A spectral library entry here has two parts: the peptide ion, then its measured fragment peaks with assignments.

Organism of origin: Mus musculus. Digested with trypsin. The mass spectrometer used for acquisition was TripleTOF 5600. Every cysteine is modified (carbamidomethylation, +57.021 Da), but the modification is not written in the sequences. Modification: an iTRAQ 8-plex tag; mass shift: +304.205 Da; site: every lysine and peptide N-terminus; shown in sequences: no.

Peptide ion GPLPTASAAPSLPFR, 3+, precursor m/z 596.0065
136.0754 ... 0.062
141.0914 ... 0.079
141.1004 ... 0.062
143.1050 ... 0.074
145.0971 ... 0.074
147.1097 ... 0.112
153.1059 ... 0.063
157.1001 ... 0.074
158.0837 ... 0.062
160.0849 ... 0.172
162.0926 ... 0.066
167.0803 ... 0.087
171.0591 ... 0.058
171.1102 ... 0.141
175.1177 ... 0.200 <y1>
181.0992 ... 0.108
201.1826 ... 0.217
203.1831 ... 0.085
217.1321 ... 0.146 <internal-PF-CO>
219.1933 ... 0.101
221.1956 ... 0.066
230.1460 ... 0.058
245.1295 ... 0.082 <internal-PF>
252.1395 ... 0.088
280.1609 ... 0.055
305.1610 ... 0.095 <y2-NH3>
305.2107 ... 0.120 <whole tag>
315.1896 ... 0.058
321.1558 ... 0.071
339.1683 ... 0.188
362.2294 ... 0.641 <b1>
402.1978 ... 0.058
402.2160 ... 0.251 <y3-NH3>
419.2402 ... 0.230 <y3>
451.3235 ... 0.087
515.2998 ... 0.058 <y4-NH3>
544.3588 ... 0.253
544.3748 ... 0.308 <a3>
572.3704 ... 1.000 <b3>
573.3899 ... 0.091
619.3468 ... 0.145 <y5>
620.3680 ... 0.058
662.3566 ... 0.062
699.3820 ... 0.060 <y6-NH3>
716.3989 ... 0.806 <y6>
716.4328 ... 0.263
716.4565 ... 0.058
726.4388 ... 0.072
752.4435 ... 0.066
752.4679 ... 0.115 <b5-H2O>
770.4236 ... 0.056 <y7-NH3>
770.4537 ... 0.077 <b5>
775.4508 ... 0.092
787.4465 ... 0.149 <y7>
787.4733 ... 0.058
841.5047 ... 0.074 <b6>
858.4655 ... 0.125 <y8>
888.5320 ... 0.091
892.5092 ... 0.055
910.5273 ... 0.101 <b7-H2O>
945.5082 ... 0.107 <y9>
1016.5729 ... 0.097
1117.6133 ... 0.070 <y11>
1191.6514 ... 0.082
Certainty: 99%

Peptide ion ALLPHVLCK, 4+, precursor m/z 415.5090
110.0710 ... 0.520 <H immonium>
129.0999 ... 0.063
141.0978 ... 0.208
143.1036 ... 0.230
145.0977 ... 0.111
145.1093 ... 0.116
147.1087 ... 0.179
153.1088 ... 0.553
157.1007 ... 0.105
157.1337 ... 0.075
158.0925 ... 0.060
159.1075 ... 0.063
160.0839 ... 0.146
160.0913 ... 0.060
162.1001 ... 0.227
163.1086 ... 0.073
164.1185 ... 0.092
166.0603 ... 0.257
172.1241 ... 0.063
175.1198 ... 0.137
177.1032 ... 0.058
188.1526 ... 0.156
201.1830 ... 0.589
203.1835 ... 0.200
205.1925 ... 0.081
207.1240 ... 0.211
209.1397 ... 0.150
215.1212 ... 0.055
219.1947 ... 0.293
221.1938 ... 0.093
235.1188 ... 0.948
237.1349 ... 0.115
289.1353 ... 0.092
304.2280 ... 0.263
305.2110 ... 0.213 <whole tag>
305.2252 ... 0.057
306.1597 ... 0.091
332.2058 ... 0.111
334.1857 ... 0.163 <internal-PHV>
348.2518 ... 0.089 <a1>
369.2599 ... 0.110
375.2535 ... 0.055
376.2480 ... 1.000 <b1>
377.2634 ... 0.056
418.2934 ... 0.068
419.2361 ... 0.079
419.2599 ... 0.073
434.2595 ... 0.076
440.2894 ... 0.085
441.2760 ... 0.057
451.3060 ... 0.097
451.3224 ... 0.168
461.3365 ... 0.142 <a2>
487.3200 ... 0.084
489.3315 ... 0.449 <b2>
490.2780 ... 0.103
602.4119 ... 0.249 <b3>
602.4383 ... 0.060
605.3167 ... 0.081
611.3463 ... 0.192 <y2>
724.4296 ... 0.153 <y3>
809.3983 ... 0.060
823.4999 ... 0.102 <y4>
823.5151 ... 0.058
Certainty: 99%

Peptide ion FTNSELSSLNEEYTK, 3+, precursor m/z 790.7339
136.0768 ... 0.378 <Y immonium>
141.0962 ... 0.378
143.1033 ... 0.276
145.1047 ... 0.217
147.1074 ... 0.315
159.1016 ... 0.178
160.0899 ... 0.435
162.0963 ... 0.295
163.1052 ... 0.217
173.1216 ... 0.158
201.1726 ... 0.158
201.1833 ... 0.379
203.1761 ... 0.158
203.1880 ... 0.177
213.0849 ... 0.158
216.1012 ... 0.163
219.1879 ... 0.256
219.2016 ... 0.158
221.1987 ... 0.177
233.1355 ... 0.242
241.0839 ... 0.217
244.0913 ... 0.237
305.2079 ... 0.323
328.1117 ... 0.177
356.1105 ... 0.158
357.1174 ... 0.163
401.2334 ... 0.197
424.2870 ... 0.184 <a1>
451.3111 ... 1.000 <y1>
452.2877 ... 0.534 <b1>
552.3550 ... 0.217 <y2>
552.3799 ... 0.394
667.3519 ... 0.158
667.3793 ... 0.256 <b3>
668.3649 ... 0.217
688.3604 ... 0.177
689.3447 ... 0.183
706.3675 ... 0.197
715.4196 ... 0.414 <y3>
736.3915 ... 0.394 <b4-H2O>
754.4070 ... 0.203 <b4>
760.3778 ... 0.217
801.4326 ... 0.149
819.4156 ... 0.163
819.4666 ... 0.177
844.4742 ... 0.183 <y4>
865.4503 ... 0.197 <b5-H2O>
866.4424 ... 0.281
883.4165 ... 0.492
883.4509 ... 0.457 <b5>
884.4507 ... 0.654
885.4310 ... 0.256
885.4758 ... 0.261
907.4567 ... 0.315
968.5201 ... 0.163
973.5136 ... 0.267 <y5>
996.5170 ... 0.433 <b6>
996.5446 ... 0.177
1065.5508 ... 0.295 <b7-H2O>
1084.5569 ... 0.385
1135.5579 ... 0.256
1153.5874 ... 0.479 <b8-NH3>
1170.5967 ... 0.380 <b8>
1240.6725 ... 0.148
Certainty: 90%

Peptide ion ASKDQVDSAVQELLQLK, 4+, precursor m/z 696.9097
110.0697 ... 0.272
136.0753 ... 0.219
141.0918 ... 0.215
143.1014 ... 0.355
145.1057 ... 0.276
147.1065 ... 0.245
160.0873 ... 0.193
163.1086 ... 0.103
171.0568 ... 0.125
201.1806 ... 0.851
203.1836 ... 0.277
205.1907 ... 0.135
215.1192 ... 0.099
219.1893 ... 0.481
221.1899 ... 0.178
228.1366 ... 0.096
233.1295 ... 0.151
240.0951 ... 0.103
241.0805 ... 0.099
258.1055 ... 0.153
305.2077 ... 0.350
323.2331 ... 0.109
376.2498 ... 0.283 <b1>
418.2899 ... 0.110
451.3104 ... 1.000 <y1>
451.3322 ... 0.146
547.3480 ... 0.222
564.3967 ... 0.476 <y2>
569.8356 ... 0.198 <b5^2>
606.3984 ... 0.104
635.3469 ... 0.103
653.3644 ... 0.152
675.4393 ... 0.130 <y3-NH3>
676.3729 ... 0.161
676.8844 ... 0.293 <b7^2>
692.4565 ... 0.131 <y3>
706.3998 ... 0.154
706.4488 ... 0.130
709.9123 ... 0.095
720.3952 ... 0.272 <b8^2>
746.9094 ... 0.303 <b9-H2O^2>
755.4120 ... 0.186
755.9166 ... 0.407 <b9^2>
763.4157 ... 0.109
772.4836 ... 0.100
805.4659 ... 0.173 <b10^2>
805.5565 ... 0.161 <y4>
869.4813 ... 0.167 <b11^2>
933.4908 ... 0.110
933.9908 ... 0.245 <b12^2>
934.0255 ... 0.109
1010.6047 ... 0.271 <b4>
1048.5426 ... 0.124
1134.5847 ... 0.114
1164.6840 ... 0.141
1192.6603 ... 0.149
1237.7236 ... 0.124 <b6>
1305.7703 ... 0.310
1418.8571 ... 0.176
1421.7722 ... 0.261 <b8-H2O>
1482.8385 ... 0.141
1489.8759 ... 0.105
1608.8727 ... 0.239
1625.8937 ... 0.103
Certainty: 99%

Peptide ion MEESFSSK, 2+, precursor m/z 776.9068
139.0864 ... 0.031
141.0918 ... 0.038
143.1001 ... 0.035
145.1054 ... 0.065
147.1051 ... 0.031
149.1178 ... 0.027
157.0958 ... 0.035
158.0813 ... 0.038
159.0989 ... 0.032
160.0865 ... 0.143
162.0918 ... 0.047
172.1140 ... 0.031
201.1828 ... 0.167
203.1857 ... 0.073
205.1890 ... 0.086
219.1918 ... 0.100
221.1960 ... 0.027
223.2006 ... 0.036
242.1514 ... 0.031
305.2062 ... 0.077
325.2010 ... 0.050
408.2571 ... 0.054 <a1>
417.2869 ... 0.027
436.2482 ... 0.112 <b1>
436.2670 ... 0.023
451.3091 ... 0.042
451.3290 ... 0.027
472.9962 ... 0.027
537.2969 ... 0.035 <a2>
538.3412 ... 0.031 <y2>
565.2910 ... 0.085 <b2>
565.3079 ... 0.042
625.3867 ... 0.054 <y3>
666.3411 ... 0.031 <a3>
694.3412 ... 0.111 <b3>
763.3602 ... 0.035 <b4-H2O>
767.8994 ... 0.024 <precursor-H2O^2>
772.4639 ... 0.044 <y4>
781.3623 ... 0.066 <b4>
859.4894 ... 0.058 <y5>
910.4285 ... 0.036 <b5-H2O>
928.4412 ... 0.054 <b5>
987.4562 ... 0.023
988.5178 ... 0.081 <y6>
997.4580 ... 0.035 <b6-H2O>
1015.4591 ... 0.027 <b6>
1084.4994 ... 0.035 <b7-H2O>
1117.5724 ... 0.066 <y7>
1230.5844 ... 0.027
1248.5609 ... 0.031
1248.6017 ... 0.256
1248.6279 ... 0.116
1248.6543 ... 0.050
1330.6071 ... 0.050
1334.6228 ... 0.058
1335.6490 ... 0.037
1390.6930 ... 0.040
1404.7004 ... 0.063
1406.7144 ... 0.027
1408.7277 ... 0.092
1412.7118 ... 0.035
1551.9261 ... 0.131
1552.8138 ... 1.000 <precursor>
1553.7549 ... 0.041
Certainty: 99%